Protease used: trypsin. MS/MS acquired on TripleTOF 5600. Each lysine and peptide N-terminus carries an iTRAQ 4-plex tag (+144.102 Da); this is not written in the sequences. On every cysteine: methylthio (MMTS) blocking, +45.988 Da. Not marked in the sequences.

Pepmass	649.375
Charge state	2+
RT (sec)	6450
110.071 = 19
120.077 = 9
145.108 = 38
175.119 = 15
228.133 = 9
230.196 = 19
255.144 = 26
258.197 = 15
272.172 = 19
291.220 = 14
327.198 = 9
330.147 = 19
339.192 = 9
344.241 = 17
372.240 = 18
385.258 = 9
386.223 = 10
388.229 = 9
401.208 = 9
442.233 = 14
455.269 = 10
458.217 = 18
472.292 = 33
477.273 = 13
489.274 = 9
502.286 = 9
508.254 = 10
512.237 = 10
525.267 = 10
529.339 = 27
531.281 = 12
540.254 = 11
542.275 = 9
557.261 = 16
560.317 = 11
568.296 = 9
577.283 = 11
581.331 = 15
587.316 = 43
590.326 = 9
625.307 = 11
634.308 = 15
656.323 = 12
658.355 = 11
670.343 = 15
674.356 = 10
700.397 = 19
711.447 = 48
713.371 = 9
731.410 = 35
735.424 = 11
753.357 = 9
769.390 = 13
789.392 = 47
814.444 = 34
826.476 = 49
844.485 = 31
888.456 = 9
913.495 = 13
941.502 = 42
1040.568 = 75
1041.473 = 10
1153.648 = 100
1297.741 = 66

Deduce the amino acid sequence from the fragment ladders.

The neutral mass of the precursor (m/z 649.375, 2+) is 1296.735 Da.

The y ions, taken from the C-terminus, build up from water plus a proton (19.018):
y1 175.119: +156.101 = R
y2 272.172: +97.053 = P
y3 385.258: +113.086 = L/I
y(n) 711.447: +326.189 = a stretch of undetermined residues
y(n) 826.476: +115.029 = D
y(n) 941.502: +115.026 = D
y(n) 1040.568: +99.066 = V
Taking the last y ion from MH+ leaves 257.17 = L/I with the terminal +144.10

b ladder, read from the N-terminal end, beginning with a proton (1.007):
b1 258.197: +257.190 = L/I with the terminal +144.10
b3 472.292: +214.095 = tentatively D + V, order unknown
b4 587.316: +115.024 = D
b5 700.397: +113.081 = L/I
b6 814.444: +114.047 = N
b7 913.495: +99.051 = V
Subtracting water and the last b ion from MH+: 366.24 = a stretch of undetermined residues

The match is the peptide IVDDLNVLPR. Its calculated mass is 1296.752 Da. The masses do not tell L from I, so that choice is not read from the ladders.

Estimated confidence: 99%
Explained peaks:
y9	1040.568
y7	826.476
y6	711.447
b4	587.316
y8	941.502
whole tag	145.108
b6	814.444
b3	472.292
y2-NH3	255.144
a1	230.196
y2	272.172
b5	700.397
y5-NH3	581.331
b1	258.197
y1	175.119
b7	913.495
y3	385.258